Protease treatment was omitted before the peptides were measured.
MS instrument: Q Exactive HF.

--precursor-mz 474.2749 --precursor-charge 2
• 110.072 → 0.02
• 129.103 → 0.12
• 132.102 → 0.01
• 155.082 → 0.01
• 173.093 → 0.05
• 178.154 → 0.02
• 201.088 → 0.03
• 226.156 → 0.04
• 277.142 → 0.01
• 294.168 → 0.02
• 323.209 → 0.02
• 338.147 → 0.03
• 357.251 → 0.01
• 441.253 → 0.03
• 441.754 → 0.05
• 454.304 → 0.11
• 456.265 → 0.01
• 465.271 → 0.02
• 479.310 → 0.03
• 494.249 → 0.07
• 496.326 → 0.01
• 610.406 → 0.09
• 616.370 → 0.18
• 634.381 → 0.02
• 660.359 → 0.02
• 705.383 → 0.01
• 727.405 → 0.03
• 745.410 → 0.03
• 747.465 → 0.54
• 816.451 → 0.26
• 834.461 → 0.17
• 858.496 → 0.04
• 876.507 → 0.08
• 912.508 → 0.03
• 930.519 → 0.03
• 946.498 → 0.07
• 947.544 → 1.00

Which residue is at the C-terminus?
Leucine or isoleucine, L/I.

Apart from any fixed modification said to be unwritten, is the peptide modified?
No, nothing to report.

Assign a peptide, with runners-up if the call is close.
1) AEHRPPKI	99%

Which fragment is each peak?
imm(H) at 110.072, y1 at 132.102, a2 at 173.093, b2 at 201.088, int(PK) at 226.156, int(HR) at 294.168, int(PPK) at 323.209, b3 at 338.147, y3 at 357.251, y4 at 454.304, prec-H2O++ at 465.271, int(RPPK) at 479.310, b4 at 494.249, y5 at 610.406, y6 at 747.465, b7 at 816.451, y7-H2O at 858.496, y7 at 876.507, prec at 947.544

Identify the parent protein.
Splicing factor 3B subunit 1 (SF3B1, O75533), residues 105 to 112.

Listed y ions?
y1, y3, y4, y5, y6 and y7.